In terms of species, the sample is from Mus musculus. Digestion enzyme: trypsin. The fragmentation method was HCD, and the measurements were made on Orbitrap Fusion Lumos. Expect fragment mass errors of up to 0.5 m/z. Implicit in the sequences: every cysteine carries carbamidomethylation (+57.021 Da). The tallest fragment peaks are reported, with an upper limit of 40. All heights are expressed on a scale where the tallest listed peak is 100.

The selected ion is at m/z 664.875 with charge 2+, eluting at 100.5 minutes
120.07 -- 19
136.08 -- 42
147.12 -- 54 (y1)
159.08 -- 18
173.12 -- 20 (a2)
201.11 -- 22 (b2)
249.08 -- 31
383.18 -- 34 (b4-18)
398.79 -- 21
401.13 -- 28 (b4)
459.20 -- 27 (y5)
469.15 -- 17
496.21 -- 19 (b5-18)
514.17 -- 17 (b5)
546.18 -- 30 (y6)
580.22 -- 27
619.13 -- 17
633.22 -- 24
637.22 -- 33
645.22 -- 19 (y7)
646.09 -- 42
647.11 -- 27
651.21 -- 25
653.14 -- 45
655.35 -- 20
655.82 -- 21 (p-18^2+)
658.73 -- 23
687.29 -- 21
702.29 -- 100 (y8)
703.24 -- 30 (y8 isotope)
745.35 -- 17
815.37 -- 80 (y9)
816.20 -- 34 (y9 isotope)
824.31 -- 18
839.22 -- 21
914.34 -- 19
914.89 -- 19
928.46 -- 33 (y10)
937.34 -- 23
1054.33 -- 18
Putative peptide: EASLILGVSPSAGK
Confidence in the match: 99%
Next best: n/a
Molecular formula: C58H101N15O20
Monoisotopic mass: 1327.7347 Da
Intensity explained: 49%
Bond coverage: 8 of 13
From protein: DnaJ homolog subfamily C member 15 (Dnajc15, Q78YY6)
Organism: Mus musculus
Neutral mass: 1327.735 Da